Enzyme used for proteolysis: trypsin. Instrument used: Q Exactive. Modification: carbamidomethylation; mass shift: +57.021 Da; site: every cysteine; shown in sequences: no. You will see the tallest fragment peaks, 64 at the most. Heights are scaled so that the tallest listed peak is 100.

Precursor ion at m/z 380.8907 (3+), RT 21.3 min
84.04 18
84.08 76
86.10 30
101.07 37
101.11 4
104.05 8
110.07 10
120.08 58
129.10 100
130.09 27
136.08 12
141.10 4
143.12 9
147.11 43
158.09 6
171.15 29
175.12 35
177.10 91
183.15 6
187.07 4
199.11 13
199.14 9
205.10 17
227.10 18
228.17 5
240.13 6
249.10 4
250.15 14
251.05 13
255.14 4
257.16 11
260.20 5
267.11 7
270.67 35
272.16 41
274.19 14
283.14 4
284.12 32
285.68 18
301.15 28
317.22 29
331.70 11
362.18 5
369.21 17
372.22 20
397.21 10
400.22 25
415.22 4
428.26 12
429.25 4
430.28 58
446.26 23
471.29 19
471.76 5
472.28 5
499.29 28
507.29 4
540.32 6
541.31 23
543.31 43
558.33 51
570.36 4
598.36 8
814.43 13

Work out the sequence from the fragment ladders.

The neutral mass is 1139.650 Da for the 3+ precursor at m/z 380.8907.

Take water plus a proton (19.018) as the start and read the y series from the C-terminus:
y1 147.11: +128.09 = K
y2 260.20: +113.09 = L/I
y3 317.22: +57.02 = G
y4 446.26: +129.04 = E
y5 543.31: +97.05 = P
y? 814.43: +271.12 = a gap that could be D + R
Last y ion to MH+: 326.23 = an unassigned stretch

b series (read from the N-terminus; start 1.007, a proton):
b2 199.14: +198.13 = a mass that would fit V + V
b? 499.29: +300.15 = an unassigned stretch
b? 598.36: +99.07 = V

Across the two ladders, b 199.14 to the complement of y 814.43: 128.09 = K
Across the two ladders, b 499.29 to the complement of y 814.43: 172.06 = a gap that could be D + G

Putting the steps together: [gap 198.13]K[gap 172.06]VPEGLK. This is not a full sequence. Mass does not tell L from I, so L stands for either.

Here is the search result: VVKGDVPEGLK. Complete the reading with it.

VV accounts for the 198.13 gap (calc. 198.137).
GD accounts for the 172.06 gap (calc. 172.048).
Calculated mass 1139.655 Da; observed 1139.650 Da.

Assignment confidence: secure
Marked peaks:
* 84.04 = immonium E-H2O
* 84.08 = immonium K-NH3
* 86.10 = immonium L/I
* 101.11 = immonium K
* 129.10 = y1-H2O+
* 130.09 = y1-NH3+
* 147.11 = y1+
* 171.15 = a2+
* 199.14 = b2+
* 250.15 = b5++
* 260.20 = y2+
* 272.16 = y5++
* 284.12 = internal PEG
* 301.15 = internal KGD
* 317.22 = y3+
* 397.21 = internal PEGL
* 400.22 = internal VKGD
* 446.26 = y4+
* 471.29 = a5+
* 471.76 = y9++
* 499.29 = b5+
* 543.31 = y5+
* 570.36 = a6+
* 598.36 = b6+
* 814.43 = y8+